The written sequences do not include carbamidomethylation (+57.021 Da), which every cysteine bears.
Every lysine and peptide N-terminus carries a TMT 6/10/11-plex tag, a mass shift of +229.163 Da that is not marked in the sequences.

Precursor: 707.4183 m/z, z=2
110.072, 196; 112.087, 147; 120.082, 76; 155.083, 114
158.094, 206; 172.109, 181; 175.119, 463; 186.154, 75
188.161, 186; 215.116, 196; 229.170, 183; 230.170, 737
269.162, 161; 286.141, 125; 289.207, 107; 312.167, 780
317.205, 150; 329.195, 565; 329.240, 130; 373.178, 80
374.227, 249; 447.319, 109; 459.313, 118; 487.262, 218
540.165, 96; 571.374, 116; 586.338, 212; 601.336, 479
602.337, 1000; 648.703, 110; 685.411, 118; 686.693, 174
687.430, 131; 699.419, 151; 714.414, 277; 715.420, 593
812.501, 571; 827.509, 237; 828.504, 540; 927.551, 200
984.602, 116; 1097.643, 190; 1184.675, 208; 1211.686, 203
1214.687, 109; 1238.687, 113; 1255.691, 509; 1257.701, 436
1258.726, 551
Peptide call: SGIDILVGTPGR
Confidence in the match: 0.99
Elemental formula: C59[13C]4H109N16[15N]O19; Theoretical neutral mass: 1412.8190 Da; Precursor error: +2.1 ppm; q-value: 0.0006; Protein match: Nucleolar RNA helicase 2 (Ddx21, Q9JIK5); Residues whose order the peaks leave open: I3-D4, P10-G11
Peaks accounted for:
* 112.087 = imm(R-NH3)
* 155.083 = int(PG)
* 158.094 = y1-NH3
* 175.119 = y1
* 215.116 = y2-NH3
* 230.170 = cleaved tag
* 286.141 = int(GID)
* 289.207 = a1
* 312.167 = y3-NH3
* 317.205 = b1
* 329.195 = y3
* 374.227 = b2
* 459.313 = a3
* 487.262 = y5
* 586.338 = y6
* 602.337 = b4
* 687.430 = a5
* 699.419 = y7
* 715.420 = b5
* 812.501 = y8
* 828.504 = b6
* 984.602 = b8
* 1097.643 = y11

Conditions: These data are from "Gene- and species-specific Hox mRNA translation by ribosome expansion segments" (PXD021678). The sample material stems from Mus musculus. Conditions of this sample: strain: C3H/10T1/2; material: cell lysate; extract: 4xS1m aptamer RNA pulldown, RNase A eluate. Enzymatic digestion was performed using trypsin. The mass spectrometer used was LTQ Orbitrap Elite, with HCD as the fragmentation method.